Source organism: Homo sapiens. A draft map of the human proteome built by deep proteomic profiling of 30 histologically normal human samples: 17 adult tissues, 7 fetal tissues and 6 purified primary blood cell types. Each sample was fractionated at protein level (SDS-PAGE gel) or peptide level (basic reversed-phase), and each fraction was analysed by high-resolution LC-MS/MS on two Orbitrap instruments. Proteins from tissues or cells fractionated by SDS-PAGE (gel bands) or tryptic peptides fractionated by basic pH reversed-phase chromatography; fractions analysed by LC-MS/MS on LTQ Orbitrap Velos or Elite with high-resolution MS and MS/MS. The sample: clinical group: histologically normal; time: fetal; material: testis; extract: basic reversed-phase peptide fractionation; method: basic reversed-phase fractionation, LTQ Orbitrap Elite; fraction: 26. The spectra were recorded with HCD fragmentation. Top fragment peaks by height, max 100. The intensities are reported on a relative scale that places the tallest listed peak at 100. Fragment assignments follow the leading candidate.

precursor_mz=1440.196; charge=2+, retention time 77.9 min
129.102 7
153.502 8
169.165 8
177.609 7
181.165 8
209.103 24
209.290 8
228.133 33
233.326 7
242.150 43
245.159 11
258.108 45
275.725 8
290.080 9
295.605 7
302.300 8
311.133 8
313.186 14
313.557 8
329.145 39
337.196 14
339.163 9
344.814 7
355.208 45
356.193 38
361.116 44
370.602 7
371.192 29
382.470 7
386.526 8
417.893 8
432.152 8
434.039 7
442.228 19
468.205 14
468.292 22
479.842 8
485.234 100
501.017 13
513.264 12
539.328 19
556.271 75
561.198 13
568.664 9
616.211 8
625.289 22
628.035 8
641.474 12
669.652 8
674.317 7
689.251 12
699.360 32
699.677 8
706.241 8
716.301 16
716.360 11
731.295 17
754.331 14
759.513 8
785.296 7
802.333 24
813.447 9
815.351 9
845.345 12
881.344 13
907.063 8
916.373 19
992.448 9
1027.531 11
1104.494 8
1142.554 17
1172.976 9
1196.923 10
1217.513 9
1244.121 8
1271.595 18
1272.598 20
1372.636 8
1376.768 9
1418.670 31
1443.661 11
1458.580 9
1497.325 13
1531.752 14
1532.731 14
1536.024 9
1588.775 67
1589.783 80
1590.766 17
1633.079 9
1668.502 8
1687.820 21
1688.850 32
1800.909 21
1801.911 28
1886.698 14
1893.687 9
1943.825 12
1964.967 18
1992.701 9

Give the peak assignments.
m/z 129.10: y1-H2O
m/z 228.13: b2
m/z 311.13: internal QEA-H2O
m/z 329.15: internal QEA
m/z 337.20: y3-H2O
m/z 339.16: b3-NH3
m/z 355.21: y3
m/z 356.19: b3
m/z 361.12: internal EAC[Carbamidomethyl]
m/z 371.19: internal LQE
m/z 432.15: internal AC[Carbamidomethyl]EA
m/z 442.23: internal LQEA
m/z 468.21: b4-NH3
m/z 468.29: y4
m/z 485.23: b4
m/z 539.33: y5
m/z 556.27: b5
m/z 699.36: y6
m/z 716.30: b6
m/z 845.35: b7
m/z 916.37: b8
m/z 1027.53: y9
m/z 1142.55: y10
m/z 1271.60: y11
m/z 1272.60: y11 isotope
m/z 1418.67: y12
m/z 1531.75: y13
m/z 1588.78: y14
m/z 1589.78: y14 isotope
m/z 1590.77: b14-H2O

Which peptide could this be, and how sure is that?
#1 [Carbamyl]-ALQEAC[Carbamidomethyl]EAYLVGLFEDTNLC[Carbamidomethyl]AIHAK (99%)